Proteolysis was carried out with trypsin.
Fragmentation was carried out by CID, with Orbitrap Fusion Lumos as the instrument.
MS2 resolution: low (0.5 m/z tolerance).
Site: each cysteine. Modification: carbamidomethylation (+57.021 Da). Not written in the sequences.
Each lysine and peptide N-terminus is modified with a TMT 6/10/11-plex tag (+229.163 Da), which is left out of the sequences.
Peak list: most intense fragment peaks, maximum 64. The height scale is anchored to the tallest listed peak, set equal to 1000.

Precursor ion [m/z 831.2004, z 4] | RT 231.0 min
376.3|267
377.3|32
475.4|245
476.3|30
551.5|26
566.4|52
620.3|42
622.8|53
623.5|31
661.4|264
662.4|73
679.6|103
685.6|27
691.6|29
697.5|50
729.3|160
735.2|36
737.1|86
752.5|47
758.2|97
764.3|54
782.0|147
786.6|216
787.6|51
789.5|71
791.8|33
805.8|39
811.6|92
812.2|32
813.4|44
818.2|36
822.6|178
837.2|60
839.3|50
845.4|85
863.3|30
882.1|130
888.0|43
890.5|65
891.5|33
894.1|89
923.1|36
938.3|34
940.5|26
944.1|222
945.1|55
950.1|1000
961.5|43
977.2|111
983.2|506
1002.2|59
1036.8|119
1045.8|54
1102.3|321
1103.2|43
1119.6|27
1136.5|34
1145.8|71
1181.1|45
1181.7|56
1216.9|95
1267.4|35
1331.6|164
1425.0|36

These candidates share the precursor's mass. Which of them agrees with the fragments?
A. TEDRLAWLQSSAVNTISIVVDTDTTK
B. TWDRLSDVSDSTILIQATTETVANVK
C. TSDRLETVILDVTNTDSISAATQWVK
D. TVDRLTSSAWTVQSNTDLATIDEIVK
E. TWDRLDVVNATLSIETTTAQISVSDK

C. Counting the matched b and y ions gives 3 for A, 6 for B, 24 for C, 7 for D and 4 for E.

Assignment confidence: very high, 99%
Peak identities:
  983.2 y16^2
  1102.3 b18^2
  376.3 y1
  661.4 y3
  475.4 y2
  786.6 b12^2
  1331.6 b23^2
  1036.8 b17-H2O^2
  679.6 b10^2
  1216.9 b21^2
  894.1 b14^2
  737.1 b11^2
  662.4 y3 isotope
  789.5 y4
  890.5 y5
  837.2 b13^2
  1002.2 b16^2
  1045.8 b17^2
  622.8 b9^2
  566.4 b8^2
  1181.1 b20^2
  961.5 y6
  1267.4 b22^2
  891.5 y5 isotope
  377.3 y1 isotope
  476.3 y2 isotope
  1119.6 y8